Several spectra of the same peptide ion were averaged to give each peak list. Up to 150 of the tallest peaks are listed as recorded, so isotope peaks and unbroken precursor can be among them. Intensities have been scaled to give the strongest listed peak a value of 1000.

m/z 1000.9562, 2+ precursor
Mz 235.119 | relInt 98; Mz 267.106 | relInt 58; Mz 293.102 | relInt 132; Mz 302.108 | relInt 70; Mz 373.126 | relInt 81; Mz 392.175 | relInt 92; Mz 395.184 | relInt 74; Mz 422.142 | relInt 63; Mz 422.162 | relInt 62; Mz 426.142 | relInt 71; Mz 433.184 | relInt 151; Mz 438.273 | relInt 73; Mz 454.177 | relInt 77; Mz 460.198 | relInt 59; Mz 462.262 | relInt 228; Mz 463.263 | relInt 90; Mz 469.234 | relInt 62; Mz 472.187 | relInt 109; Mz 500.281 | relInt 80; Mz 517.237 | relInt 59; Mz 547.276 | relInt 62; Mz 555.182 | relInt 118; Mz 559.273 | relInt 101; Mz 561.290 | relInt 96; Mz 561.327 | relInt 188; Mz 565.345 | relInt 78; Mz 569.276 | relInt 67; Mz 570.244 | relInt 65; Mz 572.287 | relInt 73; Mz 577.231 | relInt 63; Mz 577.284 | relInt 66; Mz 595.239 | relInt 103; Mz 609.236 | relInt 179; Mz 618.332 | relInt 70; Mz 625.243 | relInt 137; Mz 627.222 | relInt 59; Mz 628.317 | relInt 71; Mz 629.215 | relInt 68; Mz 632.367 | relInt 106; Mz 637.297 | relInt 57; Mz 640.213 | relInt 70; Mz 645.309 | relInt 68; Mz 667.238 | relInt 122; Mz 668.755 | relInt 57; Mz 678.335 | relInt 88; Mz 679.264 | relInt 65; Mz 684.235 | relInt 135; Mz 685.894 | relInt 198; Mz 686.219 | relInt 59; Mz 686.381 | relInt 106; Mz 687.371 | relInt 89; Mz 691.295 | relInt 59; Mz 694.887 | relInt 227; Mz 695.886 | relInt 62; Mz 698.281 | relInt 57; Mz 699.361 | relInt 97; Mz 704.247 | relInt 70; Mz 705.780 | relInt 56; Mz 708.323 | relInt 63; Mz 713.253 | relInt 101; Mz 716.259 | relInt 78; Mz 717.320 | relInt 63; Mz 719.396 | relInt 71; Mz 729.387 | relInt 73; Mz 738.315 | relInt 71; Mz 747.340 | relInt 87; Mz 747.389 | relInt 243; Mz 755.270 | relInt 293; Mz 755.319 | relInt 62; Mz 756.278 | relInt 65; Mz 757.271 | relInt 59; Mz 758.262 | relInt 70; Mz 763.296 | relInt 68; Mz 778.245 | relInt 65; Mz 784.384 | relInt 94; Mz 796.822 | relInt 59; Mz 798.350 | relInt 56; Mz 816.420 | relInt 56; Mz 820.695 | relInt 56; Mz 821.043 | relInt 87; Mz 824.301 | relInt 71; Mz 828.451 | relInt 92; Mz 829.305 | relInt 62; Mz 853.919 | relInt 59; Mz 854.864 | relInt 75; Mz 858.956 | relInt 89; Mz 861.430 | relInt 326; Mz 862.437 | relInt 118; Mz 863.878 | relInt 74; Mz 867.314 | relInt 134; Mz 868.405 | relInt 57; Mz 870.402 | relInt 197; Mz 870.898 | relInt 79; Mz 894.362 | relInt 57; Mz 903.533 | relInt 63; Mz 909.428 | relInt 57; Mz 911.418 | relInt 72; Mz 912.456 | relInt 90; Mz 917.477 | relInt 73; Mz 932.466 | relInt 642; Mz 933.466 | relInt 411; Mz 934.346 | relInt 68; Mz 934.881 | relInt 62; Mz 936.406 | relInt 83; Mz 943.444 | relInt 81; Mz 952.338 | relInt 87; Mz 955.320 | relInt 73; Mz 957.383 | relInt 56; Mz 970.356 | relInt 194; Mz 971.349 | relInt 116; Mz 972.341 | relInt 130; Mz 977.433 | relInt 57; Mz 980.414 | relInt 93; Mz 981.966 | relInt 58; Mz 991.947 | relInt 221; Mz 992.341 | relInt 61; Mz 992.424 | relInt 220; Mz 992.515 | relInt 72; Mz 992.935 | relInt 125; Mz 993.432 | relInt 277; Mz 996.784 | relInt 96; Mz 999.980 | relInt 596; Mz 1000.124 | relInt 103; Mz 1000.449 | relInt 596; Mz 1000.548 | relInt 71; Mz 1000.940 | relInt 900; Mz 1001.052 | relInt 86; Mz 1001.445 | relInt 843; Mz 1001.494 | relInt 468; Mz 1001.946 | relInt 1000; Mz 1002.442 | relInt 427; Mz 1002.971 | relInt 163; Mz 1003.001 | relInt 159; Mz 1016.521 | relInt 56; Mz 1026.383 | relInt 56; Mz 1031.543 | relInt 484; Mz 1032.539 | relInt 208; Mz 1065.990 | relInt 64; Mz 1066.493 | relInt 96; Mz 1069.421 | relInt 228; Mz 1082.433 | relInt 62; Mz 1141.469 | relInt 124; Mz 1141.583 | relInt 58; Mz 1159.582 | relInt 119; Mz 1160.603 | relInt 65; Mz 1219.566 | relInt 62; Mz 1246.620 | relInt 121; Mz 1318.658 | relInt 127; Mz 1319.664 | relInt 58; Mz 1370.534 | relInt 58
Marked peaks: 462.262 y4, 561.327 y5, 632.367 y6, 747.389 y7, 861.430 y8, 932.466 y9, 1031.543 y10, 1159.582 y11, 1246.620 y12, 426.142 b3, 555.182 b4, 684.235 b5, 755.270 b6, 970.356 b8, 1069.421 b9, 729.387 y7-H2O, 1141.583 y11-H2O, 824.301 b7-H2O, 952.338 b8-H2O, 991.947 precursor-H2O^2, 992.424 precursor-NH3^2, 1000.940 precursor^2, 463.263 y4+i, 756.278 b6+i, 757.271 b6+2i, 862.437 y8+i, 933.466 y9+i, 971.349 b8+i, 972.341 b8+2i, 992.935 precursor-NH3^2+i, 993.432 precursor-NH3^2+2i, 1001.445 precursor^2+i, 1001.946 precursor^2+2i, 1002.442 precursor^2+3i, 1032.539 y10+i, 1160.603 y11+i
Likeliest peptide: MMYEEASQVANDAVSSIR (0.99)
Mods: none
Monoisotopic mass: 1999.8979 Da
Explained intensity: 46%

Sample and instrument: The sample originates from Zea mays. Precursor fragmentation: CID.